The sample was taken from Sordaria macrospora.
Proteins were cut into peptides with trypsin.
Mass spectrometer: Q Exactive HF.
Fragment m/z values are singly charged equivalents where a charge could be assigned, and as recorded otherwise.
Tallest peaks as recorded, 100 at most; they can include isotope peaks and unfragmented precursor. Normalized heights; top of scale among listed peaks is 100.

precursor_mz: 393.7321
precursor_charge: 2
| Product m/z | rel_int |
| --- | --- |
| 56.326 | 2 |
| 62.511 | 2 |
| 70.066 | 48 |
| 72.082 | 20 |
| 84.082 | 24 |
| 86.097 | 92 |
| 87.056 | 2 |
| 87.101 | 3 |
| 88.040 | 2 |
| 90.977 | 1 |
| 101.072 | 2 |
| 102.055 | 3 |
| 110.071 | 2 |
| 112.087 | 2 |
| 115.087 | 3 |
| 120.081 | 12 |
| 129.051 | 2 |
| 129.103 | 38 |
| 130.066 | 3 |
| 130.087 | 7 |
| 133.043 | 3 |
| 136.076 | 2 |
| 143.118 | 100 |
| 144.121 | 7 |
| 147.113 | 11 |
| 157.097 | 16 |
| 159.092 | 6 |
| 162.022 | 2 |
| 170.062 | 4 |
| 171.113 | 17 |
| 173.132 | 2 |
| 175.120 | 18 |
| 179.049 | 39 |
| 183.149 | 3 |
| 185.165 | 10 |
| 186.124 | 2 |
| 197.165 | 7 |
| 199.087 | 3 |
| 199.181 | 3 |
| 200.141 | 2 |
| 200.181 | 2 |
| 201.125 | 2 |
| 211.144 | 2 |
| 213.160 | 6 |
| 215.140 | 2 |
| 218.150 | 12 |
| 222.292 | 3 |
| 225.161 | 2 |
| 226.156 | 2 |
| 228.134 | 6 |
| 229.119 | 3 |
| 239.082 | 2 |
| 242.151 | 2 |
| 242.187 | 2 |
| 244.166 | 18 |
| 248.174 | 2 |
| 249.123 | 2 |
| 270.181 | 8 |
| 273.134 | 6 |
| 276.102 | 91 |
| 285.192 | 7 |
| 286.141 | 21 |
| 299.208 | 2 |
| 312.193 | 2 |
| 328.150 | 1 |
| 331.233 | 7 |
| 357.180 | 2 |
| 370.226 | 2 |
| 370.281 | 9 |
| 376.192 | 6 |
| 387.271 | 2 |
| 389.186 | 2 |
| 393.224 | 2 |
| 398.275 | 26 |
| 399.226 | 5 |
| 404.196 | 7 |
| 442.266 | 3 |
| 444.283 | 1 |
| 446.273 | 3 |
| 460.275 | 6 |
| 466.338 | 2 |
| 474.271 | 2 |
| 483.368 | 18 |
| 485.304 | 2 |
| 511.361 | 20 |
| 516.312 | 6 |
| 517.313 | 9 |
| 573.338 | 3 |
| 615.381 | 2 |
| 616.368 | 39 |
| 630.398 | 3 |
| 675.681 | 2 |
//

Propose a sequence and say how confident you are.
KGVIIPC(cam) [highly likely]

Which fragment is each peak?
70.066,immonium P
72.082,immonium V
84.082,immonium K-NH3
86.097,immonium L/I
87.101,immonium L/I iso1
133.043,immonium C(cam)
179.049,y1
186.124,b2
270.181,internal GVI
276.102,y2
285.192,b3
370.281,a4
389.186,y3
398.275,b4
483.368,a5
511.361,b5